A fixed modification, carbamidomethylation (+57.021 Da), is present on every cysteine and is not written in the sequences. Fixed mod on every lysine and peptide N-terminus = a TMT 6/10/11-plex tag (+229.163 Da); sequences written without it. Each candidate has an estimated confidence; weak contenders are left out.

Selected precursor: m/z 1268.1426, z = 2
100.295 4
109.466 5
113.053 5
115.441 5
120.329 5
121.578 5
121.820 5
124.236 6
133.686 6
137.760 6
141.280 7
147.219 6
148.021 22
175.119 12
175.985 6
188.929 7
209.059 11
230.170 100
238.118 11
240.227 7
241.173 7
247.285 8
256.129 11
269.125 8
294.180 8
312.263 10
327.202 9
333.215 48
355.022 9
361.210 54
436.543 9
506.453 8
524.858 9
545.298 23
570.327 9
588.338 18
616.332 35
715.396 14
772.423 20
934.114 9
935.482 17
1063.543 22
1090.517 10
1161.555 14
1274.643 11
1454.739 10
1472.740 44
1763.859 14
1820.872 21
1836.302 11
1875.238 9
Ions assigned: [(230.170, "whole tag"), (361.210, "b1"), (333.215, "a1"), (1472.740, "y13"), (616.332, "b4"), (545.298, "b3"), (1063.543, "b8"), (1820.872, "y16"), (772.423, "b6"), (588.338, "a4"), (935.482, "b7"), (715.396, "b5"), (1763.859, "y15"), (1161.555, "y10"), (175.119, "y1"), (1274.643, "y11"), (256.129, "int. PSA"), (238.118, "int. PSA-H2O"), (1090.517, "y9"), (1454.739, "y13-H2O")]
Putative peptide: MPSAVGYQPTLAEEMGVLQER, probability 0.99
Modified residues: only the fixed ones | Explained intensity: 68% | Neutral mass: 2534.271 Da

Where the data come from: The proteins underwent trypsin digestion. Analysis was carried out on Orbitrap Fusion Lumos.